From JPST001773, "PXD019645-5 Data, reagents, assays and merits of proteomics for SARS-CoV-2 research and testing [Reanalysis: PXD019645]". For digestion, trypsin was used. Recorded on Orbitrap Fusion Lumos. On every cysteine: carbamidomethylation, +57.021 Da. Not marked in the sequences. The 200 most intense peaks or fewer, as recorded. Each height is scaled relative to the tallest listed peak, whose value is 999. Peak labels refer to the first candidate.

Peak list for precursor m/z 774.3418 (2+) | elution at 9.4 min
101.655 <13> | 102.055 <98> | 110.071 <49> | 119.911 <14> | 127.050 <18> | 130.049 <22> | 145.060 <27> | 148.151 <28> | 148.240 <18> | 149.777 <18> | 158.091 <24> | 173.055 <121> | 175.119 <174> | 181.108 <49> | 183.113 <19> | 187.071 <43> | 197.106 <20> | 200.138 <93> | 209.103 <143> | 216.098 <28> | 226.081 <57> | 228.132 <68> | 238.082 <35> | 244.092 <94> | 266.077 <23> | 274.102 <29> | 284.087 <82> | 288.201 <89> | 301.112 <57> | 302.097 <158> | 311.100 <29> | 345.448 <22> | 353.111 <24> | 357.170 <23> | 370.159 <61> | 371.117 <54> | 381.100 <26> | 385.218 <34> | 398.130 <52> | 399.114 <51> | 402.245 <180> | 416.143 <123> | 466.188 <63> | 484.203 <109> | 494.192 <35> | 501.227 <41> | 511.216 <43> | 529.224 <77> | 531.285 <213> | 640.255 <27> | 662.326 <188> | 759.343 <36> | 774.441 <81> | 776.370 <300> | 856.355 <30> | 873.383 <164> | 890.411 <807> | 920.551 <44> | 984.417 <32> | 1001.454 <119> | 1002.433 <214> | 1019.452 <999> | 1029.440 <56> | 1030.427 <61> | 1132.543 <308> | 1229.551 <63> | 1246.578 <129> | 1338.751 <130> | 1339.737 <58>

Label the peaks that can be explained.
175.119  y1 +R
288.201  y2 +L
402.245  y3 +N
531.285  y4 +E
662.326  y5 +M
776.370  y6 +N
890.411  y7 +N
1019.452  y8 +E
1132.543  y9 +L
1246.578  y10 +N
173.055  b2 +DG
302.097  b3 +E
416.143  b4 +N
529.224  b5 +L
158.091  y1-17
385.218  y3-17
759.343  y6-17
873.383  y7-17
1001.454  y8-18
1002.433  y8-17
501.227  y8-18(2+)
1229.551  y10-17
284.087  b3-18
398.130  b4-18
399.114  b4-17
511.216  b5-18
640.255  b6-18
145.060  a2
274.102  a3
187.071  internal-GE
200.138  internal-NL-28
216.098  internal-EN-28
226.081  internal-EN-18
228.132  internal-NL
244.092  internal-EN
301.112  internal-GEN
102.055  immonium E

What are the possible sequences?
{"DGENLENNMENLR": "secure, 99%"}